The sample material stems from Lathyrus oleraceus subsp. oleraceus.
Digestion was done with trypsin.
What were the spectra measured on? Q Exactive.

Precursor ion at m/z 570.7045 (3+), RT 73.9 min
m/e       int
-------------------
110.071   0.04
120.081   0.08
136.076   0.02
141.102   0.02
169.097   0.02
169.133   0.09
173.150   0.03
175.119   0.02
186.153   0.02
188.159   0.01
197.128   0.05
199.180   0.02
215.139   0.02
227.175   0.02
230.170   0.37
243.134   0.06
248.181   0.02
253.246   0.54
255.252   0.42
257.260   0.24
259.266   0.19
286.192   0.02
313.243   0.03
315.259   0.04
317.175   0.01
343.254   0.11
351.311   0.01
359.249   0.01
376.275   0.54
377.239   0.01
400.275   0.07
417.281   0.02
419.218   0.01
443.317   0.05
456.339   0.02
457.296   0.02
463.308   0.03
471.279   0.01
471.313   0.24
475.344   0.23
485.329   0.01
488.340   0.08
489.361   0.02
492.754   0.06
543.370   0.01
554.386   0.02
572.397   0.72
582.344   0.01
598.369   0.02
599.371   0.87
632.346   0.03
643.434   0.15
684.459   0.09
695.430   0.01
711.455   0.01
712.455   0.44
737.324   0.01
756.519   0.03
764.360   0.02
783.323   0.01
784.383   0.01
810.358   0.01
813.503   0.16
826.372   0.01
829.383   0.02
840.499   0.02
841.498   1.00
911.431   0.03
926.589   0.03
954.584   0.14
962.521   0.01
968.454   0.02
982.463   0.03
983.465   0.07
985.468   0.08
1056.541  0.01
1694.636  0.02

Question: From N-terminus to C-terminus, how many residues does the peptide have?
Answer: A total of 12 residues.

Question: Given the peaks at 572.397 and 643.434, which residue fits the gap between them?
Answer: A gap of 71.037 fits alanine (A), residue mass 71.037.

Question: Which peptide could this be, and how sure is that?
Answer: [TMT6plex]-LGAQLEILAPVK[TMT6plex]
Match probability: 0.99
Other candidates: n/a

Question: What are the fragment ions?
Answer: 376.275 = y1; 475.344 = y2; 572.397 = y3; 643.434 = y4; 756.519 = y5; 343.254 = b1; 400.275 = b2; 471.313 = b3; 599.371 = b4; 712.455 = b5; 841.498 = b6; 954.584 = b7; 359.249 = y1-NH3; 554.386 = y3-H2O; 582.344 = b4-NH3; 695.430 = b5-NH3; 315.259 = a1; 443.317 = a3; 684.459 = a5; 813.503 = a6; 926.589 = a7; 141.102 = internal AP-CO; 169.097 = internal AP; 169.133 = internal PV-CO; 197.128 = internal PV; 199.180 = internal IL-CO; 215.139 = internal LE-CO; 227.175 = internal IL; 243.134 = internal LE; 230.170 = intact tag

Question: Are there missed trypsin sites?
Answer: No missed cleavages.

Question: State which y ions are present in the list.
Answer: y1, y2, y3, y4 and y5.

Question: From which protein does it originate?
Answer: 60S ribosomal protein L13a-4 (KIW84_021002, A0A9D4Y6M9, Pisum sativum), residues 194 to 205.

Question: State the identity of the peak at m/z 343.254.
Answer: m/z 343.254 represents b1, namely the first residue (L), charge 1+.